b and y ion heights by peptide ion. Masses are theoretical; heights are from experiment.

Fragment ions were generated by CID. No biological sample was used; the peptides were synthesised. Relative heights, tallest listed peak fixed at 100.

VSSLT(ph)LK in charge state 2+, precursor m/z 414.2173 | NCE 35
147.11 4 "y1"
187.11 31 "b2"
260.20 7 "y2"
274.14 1 "b3"
321.17 3 "y5 2+"
364.68 92 "y6 2+"
387.22 7 "b4"
441.21 8 "y3"
554.29 7 "y4"
568.24 1 "b5"
641.33 100 "y5"
681.32 3 "b6"
728.36 33 "y6"

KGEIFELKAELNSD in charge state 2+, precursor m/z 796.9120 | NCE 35
315.17 14 "b3"
335.12 9 "y3"
388.69 3 "y7 2+"
409.23 3 "b7 2+"
428.25 25 "b4"
445.23 5 "y8 2+"
448.20 9 "y4"
473.27 5 "b8 2+"
508.79 3 "b9 2+"
573.31 15 "b10 2+"
575.32 37 "b5"
577.25 14 "y5"
583.29 8 "y10 2+"
629.86 23 "b11 2+"
639.83 6 "y11 2+"
648.28 24 "y6"
686.88 63 "b12 2+"
704.36 70 "b6"
730.39 65 "b13 2+"
732.86 34 "y13 2+"
776.38 84 "y7"
817.45 100 "b7"
889.46 68 "y8"
945.54 75 "b8"
1016.58 35 "b9"
1018.51 44 "y9"
1145.62 68 "b10"
1165.57 51 "y10"
1258.70 58 "b11"
1278.66 14 "y11"
1372.75 4 "b12"
1407.70 8 "y12"
1464.72 37 "y13"

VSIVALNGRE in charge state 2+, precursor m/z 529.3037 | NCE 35
187.11 3 "b2"
300.19 17 "b3"
304.16 5 "y2"
361.18 27 "y3"
379.71 2 "y7 2+"
399.26 29 "b4"
436.25 34 "y8 2+"
455.78 28 "b9 2+"
470.30 26 "b5"
475.23 65 "y4"
479.77 4 "y9 2+"
583.38 24 "b6"
588.31 76 "y5"
659.35 100 "y6"
697.42 11 "b7"
754.45 1 "b8"
758.42 54 "y7"
871.50 14 "y8"
910.55 17 "b9"
958.53 4 "y9"

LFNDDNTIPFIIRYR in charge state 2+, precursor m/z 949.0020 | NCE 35
338.18 2 "y2"
482.79 11 "y7 2+"
490.23 1 "b4"
494.28 2 "y3"
539.33 4 "y8 2+"
589.86 8 "y9 2+"
605.26 2 "b5"
607.37 4 "y4"
646.88 94 "y10 2+"
704.39 100 "y11 2+"
719.30 2 "b6"
720.45 2 "y5"
761.90 10 "y12 2+"
818.93 5 "y13 2+"
820.35 4 "b7"
861.95 1 "b14 2+"
867.52 2 "y6"
892.46 7 "y14 2+"
933.43 3 "b8"
964.57 32 "y7"
1077.66 5 "y8"
1178.70 2 "y9"
1292.75 2 "y10"
1559.82 3 "b13"
1722.89 5 "b14"

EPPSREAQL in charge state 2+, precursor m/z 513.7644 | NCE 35
227.10 3 "b2"
260.16 73 "y2"
331.20 13 "y3"
384.19 10 "b7 2+"
400.72 100 "y7 2+"
448.22 57 "b8 2+"
449.24 17 "y8 2+"
460.24 13 "y4"
616.34 13 "y5"
703.37 7 "y6"
767.37 7 "b7"
800.43 27 "y7"

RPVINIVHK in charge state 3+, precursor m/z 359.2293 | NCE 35
147.11 5 "y1"
192.12 2 "y3 2+"
233.66 2 "b4 2+"
248.67 9 "y4 2+"
254.16 16 "b2"
284.17 12 "y2"
290.68 15 "b5 2+"
305.69 23 "y5 2+"
347.22 12 "b6 2+"
353.23 100 "b3"
383.24 56 "y3"
396.76 2 "b7 2+"
411.76 5 "y7 2+"
460.29 3 "y8 2+"
465.29 12 "b8 2+"
466.31 42 "b4"
496.32 30 "y4"
580.36 42 "b5"
610.37 31 "y5"
693.44 7 "b6"
723.45 1 "y6"
792.51 3 "b7"

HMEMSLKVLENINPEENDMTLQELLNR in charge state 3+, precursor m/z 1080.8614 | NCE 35
398.15 4 "b3"
402.25 11 "y3"
429.20 1 "b7 2+"
443.26 1 "y7 2+"
478.74 1 "b8 2+"
493.79 1 "y8 2+"
515.33 21 "y4"
529.19 9 "b4"
535.28 3 "b9 2+"
599.80 5 "b10 2+"
616.22 5 "b5"
616.82 4 "y10 2+"
644.37 30 "y5"
656.82 6 "b11 2+"
673.84 2 "y11 2+"
713.37 21 "b12 2+"
729.31 21 "b6"
738.36 3 "y12 2+"
770.39 43 "b13 2+"
772.43 47 "y6"
818.91 7 "b14 2+"
851.41 100 "y14 2+"
857.40 13 "b7"
883.43 23 "b15 2+"
885.52 42 "y7"
908.43 25 "y15 2+"
947.96 14 "b16 2+"
956.47 16 "b8"
964.97 8 "y16 2+"
986.56 48 "y8"
1004.98 10 "b17 2+"
1021.99 8 "y17 2+"
1062.49 26 "b18 2+"
1069.55 32 "b9"
1086.52 2 "y18 2+"
1117.60 44 "y9"
1128.01 25 "b19 2+"
1143.06 5 "y19 2+"
1178.53 24 "b20 2+"
1192.59 6 "y20 2+"
1198.60 24 "b10"
1232.63 25 "y10"
1235.08 15 "b21 2+"
1256.64 15 "y21 2+"
1299.11 28 "b22 2+"
1312.64 11 "b11"
1346.67 45 "y11"
1356.70 13 "y23 2+"
1363.63 27 "b23 2+"
1420.17 29 "b24 2+"
1422.22 19 "y24 2+"
1425.72 34 "b12"
1475.72 28 "y12"
1476.71 46 "b25 2+"
1486.74 36 "y25 2+"
1533.73 11 "b26 2+"
1539.77 60 "b13"
1552.26 20 "y26 2+"
1604.76 7 "y13"
1701.81 66 "y14"
1765.86 2 "b15"
1815.85 20 "y15"
1928.94 2 "y16"

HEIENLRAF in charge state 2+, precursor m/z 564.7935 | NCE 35
237.12 2 "y2"
267.11 41 "b2"
380.19 6 "b3"
393.22 7 "y3"
446.74 21 "b7 2+"
482.25 17 "b8 2+"
506.31 5 "y4"
509.24 7 "b4"
620.35 16 "y5"
623.28 3 "b5"
736.36 4 "b6"
749.39 33 "y6"
862.48 100 "y7"
991.52 37 "y8"